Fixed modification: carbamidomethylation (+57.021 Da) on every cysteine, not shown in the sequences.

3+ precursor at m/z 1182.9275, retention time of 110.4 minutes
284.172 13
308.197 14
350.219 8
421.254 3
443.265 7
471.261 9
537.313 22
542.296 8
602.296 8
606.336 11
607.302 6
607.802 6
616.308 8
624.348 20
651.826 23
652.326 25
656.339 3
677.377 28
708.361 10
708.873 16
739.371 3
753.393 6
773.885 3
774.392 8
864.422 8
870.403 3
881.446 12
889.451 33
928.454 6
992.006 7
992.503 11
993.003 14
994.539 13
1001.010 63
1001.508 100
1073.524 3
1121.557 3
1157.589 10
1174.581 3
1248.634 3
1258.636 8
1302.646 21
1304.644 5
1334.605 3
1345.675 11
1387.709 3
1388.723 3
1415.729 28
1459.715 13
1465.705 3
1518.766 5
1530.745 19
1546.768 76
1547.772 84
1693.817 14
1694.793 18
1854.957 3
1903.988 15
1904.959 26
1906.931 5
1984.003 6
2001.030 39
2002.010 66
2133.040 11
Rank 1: VIHAGQAPDPSTGAIMPPIYANSTYIQESPGVHK
Chance of being right: 99%
Modifications: none; Error: -0.2 ppm; Backbone bonds with an ion: 23 of 33; Taxon: Pseudomonas aeruginosa; Precursor neutral mass: 3545.761 Da; Stretches of unproven order: V1-H3, G5-Q6, P8-D9, P10-S11, P17-I19, P30-V32, H33-K34
Ion assignments: 284.172 y2, 308.197 int(PPI), 350.219 b3, 421.254 b4, 471.261 int(PPIY), 537.313 y5, 542.296 int(PPIYA), 606.336 b6, 607.302 b13-H2O(2+), 607.802 b13-NH3(2+), 616.308 b13(2+), 624.348 y6, 651.826 b14(2+), 652.326 b14(2+) isotope, 656.339 int(PPIYAN), 677.377 b7, 708.361 b15(2+), 753.393 y7, 773.885 b16(2+), 864.422 y8-NH3, 881.446 y8, 889.451 b9, 992.006 y18-H2O(2+), 992.503 y18-NH3(2+), 993.003 y18-NH3(2+) isotope, 994.539 y9, 1001.010 y18(2+), 1001.508 y18(2+) isotope, 1073.524 b11, 1157.589 y10, 1174.581 b12, 1258.636 y11, 1302.646 b14, 1345.675 y12, 1415.729 b15, 1459.715 y13, 1518.766 a16, 1530.745 y14, 1546.768 b16, 1547.772 b16 isotope, 1693.817 y15, 1984.003 y18-NH3, 2001.030 y18

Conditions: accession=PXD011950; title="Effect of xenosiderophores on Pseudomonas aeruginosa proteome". The sample comes from Pseudomonas aeruginosa PAO1. The sample: strain: PAO1; material: cell lysate; medium: iron-starvation medium. Proteolysis was carried out with trypsin. The instrument was Q Exactive.